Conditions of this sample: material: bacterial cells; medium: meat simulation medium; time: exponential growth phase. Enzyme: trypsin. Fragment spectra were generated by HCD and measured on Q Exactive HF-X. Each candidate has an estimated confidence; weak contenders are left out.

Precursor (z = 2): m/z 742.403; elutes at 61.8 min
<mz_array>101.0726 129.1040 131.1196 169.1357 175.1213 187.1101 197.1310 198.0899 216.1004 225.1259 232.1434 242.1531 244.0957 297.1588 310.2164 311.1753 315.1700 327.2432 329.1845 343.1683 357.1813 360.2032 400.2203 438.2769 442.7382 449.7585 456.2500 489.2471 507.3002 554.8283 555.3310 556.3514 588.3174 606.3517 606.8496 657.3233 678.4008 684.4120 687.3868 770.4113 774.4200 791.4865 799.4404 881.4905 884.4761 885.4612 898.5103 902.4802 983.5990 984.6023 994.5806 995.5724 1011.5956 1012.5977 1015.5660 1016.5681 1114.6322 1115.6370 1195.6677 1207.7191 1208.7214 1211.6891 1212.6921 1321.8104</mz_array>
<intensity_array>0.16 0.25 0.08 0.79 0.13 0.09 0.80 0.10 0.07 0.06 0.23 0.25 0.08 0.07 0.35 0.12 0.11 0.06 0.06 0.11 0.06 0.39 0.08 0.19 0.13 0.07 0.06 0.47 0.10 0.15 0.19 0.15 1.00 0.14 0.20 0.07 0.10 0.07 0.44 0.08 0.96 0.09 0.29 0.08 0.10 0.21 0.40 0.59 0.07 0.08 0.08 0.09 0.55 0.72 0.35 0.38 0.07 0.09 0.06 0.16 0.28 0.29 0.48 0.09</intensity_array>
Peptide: STLNNYIFSVLGR
Estimated confidence: 55%
Matched peaks:
175.1213  y1
232.1434  y2
678.4008  y6
791.4865  y7